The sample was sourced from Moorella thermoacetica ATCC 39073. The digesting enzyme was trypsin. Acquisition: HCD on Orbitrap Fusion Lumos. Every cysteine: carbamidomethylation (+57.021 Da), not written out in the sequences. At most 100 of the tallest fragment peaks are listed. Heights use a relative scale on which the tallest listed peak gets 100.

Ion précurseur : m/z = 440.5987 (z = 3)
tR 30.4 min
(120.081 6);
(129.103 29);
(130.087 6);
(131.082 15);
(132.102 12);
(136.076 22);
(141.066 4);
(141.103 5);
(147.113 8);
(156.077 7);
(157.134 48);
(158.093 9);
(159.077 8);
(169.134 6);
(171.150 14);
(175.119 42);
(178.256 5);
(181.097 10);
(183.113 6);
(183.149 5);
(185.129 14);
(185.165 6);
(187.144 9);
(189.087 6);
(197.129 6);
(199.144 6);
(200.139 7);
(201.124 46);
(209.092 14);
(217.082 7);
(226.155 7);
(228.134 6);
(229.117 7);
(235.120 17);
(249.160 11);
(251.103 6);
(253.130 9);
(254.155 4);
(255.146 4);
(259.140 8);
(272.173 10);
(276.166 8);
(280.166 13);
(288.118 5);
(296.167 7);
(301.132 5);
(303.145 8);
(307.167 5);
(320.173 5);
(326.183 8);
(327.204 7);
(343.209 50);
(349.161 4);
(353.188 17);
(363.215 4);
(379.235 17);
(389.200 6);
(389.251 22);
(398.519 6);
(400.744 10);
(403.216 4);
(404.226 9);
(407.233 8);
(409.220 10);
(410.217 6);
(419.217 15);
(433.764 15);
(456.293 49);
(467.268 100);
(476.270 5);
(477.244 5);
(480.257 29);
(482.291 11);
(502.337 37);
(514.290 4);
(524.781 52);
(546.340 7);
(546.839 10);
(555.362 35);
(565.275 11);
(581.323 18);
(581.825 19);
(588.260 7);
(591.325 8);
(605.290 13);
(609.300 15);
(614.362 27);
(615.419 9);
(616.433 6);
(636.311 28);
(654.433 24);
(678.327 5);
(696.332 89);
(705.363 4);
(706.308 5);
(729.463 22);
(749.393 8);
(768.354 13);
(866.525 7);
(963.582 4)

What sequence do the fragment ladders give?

Precursor: m/z 440.5987; charge: 3+; neutral mass: 1318.774 Da.

In the y series, reading runs from the C-terminus and begins at water plus a proton (19.018):
y1 175.119: +156.101 = R
y2 276.166: +101.047 = T
y3 389.251: +113.085 = L/I
y4 502.337: +113.086 = L/I
y5 615.419: +113.082 = L/I
y6 729.463: +114.044 = N
y7 866.525: +137.062 = H
y8 963.582: +97.057 = P
Between the last y ion and the whole peptide (MH+): 356.20 = unidentified residues

b ions: N-terminus first, starting mass one proton (1.007):
b2 229.117: +228.110 = a gap consistent with D + L/I, or E + V, or M + P
b? 591.325: +362.208 = unidentified residues
b? 705.363: +114.038 = N

b 229.117 plus y 963.582 differs from the neutral mass plus two protons by 128.09 = K

These steps get as far as <228.110>KPHNLLLTR, leaving the gaps open. L stands for leucine or isoleucine, which have the same mass.

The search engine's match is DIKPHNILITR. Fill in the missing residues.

- DI: calculated 228.111, observed 228.110
Its calculated mass is 1318.772 Da, and the precursor gives 1318.774.

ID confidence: secure, 99%
Ion assignments:
* 201.12 = a2+
* 175.12 = y1+
* 502.34 = y4+
* 389.25 = y3+
* 729.46 = y6+
* 353.19 = b6++
* 433.76 = y7++
* 482.29 = y8++
* 546.84 = y9++ isotope
* 615.42 = y5+
* 158.09 = y1-NH3+
* 591.33 = b5+
* 259.14 = y2-NH3+
* 276.17 = y2+
* 546.34 = y9++
* 229.12 = b2+
* 866.53 = y7+
* 296.17 = b5++
* 349.16 = int. PHN
* 963.58 = y8+
* 363.22 = int. KPH
* 705.36 = b6+
Likely co-fragmented peptide: ALSEAFSR (2+), giving b2+ 185.13, y3+ 409.22, y4+ 480.26, y5+ 609.30, y6+ 696.33